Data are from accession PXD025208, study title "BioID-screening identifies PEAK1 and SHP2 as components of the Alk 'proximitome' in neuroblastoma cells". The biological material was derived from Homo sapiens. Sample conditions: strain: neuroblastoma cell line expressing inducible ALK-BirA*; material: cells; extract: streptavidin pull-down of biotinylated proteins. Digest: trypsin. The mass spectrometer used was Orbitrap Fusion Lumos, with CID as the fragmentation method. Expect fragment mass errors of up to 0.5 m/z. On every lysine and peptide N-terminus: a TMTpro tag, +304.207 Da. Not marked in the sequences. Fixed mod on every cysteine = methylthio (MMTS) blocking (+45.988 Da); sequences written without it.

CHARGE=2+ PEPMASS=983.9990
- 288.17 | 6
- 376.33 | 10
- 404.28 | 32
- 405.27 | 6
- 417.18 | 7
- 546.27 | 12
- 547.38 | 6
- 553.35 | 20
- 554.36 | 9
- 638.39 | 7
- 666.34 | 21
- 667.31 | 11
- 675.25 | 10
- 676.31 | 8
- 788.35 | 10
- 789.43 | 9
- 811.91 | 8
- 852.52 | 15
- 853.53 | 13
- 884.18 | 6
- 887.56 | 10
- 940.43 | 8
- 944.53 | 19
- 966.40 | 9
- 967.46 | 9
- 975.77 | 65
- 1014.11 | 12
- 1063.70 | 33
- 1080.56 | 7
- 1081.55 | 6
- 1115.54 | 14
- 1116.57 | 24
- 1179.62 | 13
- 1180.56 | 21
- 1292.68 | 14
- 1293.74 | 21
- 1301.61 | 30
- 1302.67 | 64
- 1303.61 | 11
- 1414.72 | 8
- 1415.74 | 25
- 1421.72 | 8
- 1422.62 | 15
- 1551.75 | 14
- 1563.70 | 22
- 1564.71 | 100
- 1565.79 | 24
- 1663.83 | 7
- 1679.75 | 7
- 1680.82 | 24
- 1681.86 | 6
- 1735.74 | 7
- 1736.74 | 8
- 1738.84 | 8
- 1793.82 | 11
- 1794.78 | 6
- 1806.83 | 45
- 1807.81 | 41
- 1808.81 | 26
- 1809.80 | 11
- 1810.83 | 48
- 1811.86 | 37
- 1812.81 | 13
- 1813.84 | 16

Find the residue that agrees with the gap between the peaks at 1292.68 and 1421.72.
With a residue mass of 129.04, glutamate (E) matches the gap of 129.04.

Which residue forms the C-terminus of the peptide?
Arginine, symbol R.

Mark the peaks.
y2 at 288.17, y3 at 417.18, y4 at 546.27, y5 at 675.25, y6 at 788.35, y7 at 887.56, y9 at 1115.54, y11 at 1301.61, y12 at 1414.72, y13 at 1563.70, b1 at 404.28, b2 at 553.35, b3 at 666.34, b5 at 852.52, b6 at 966.40, b7 at 1080.56, b8 at 1179.62, b9 at 1292.68, b10 at 1421.72, b12 at 1679.75, a1 at 376.33, a3 at 638.39, b1 isotope at 405.27, b2 isotope at 554.36, b3 isotope at 667.31, b7 isotope at 1081.55

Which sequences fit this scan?
VCIGENNVIEEEIR (99%)

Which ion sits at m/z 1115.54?
m/z 1115.54 represents y9, namely the last 9 residues (NNVIEEEIR), charge 1+.

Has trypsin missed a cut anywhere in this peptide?
No, none.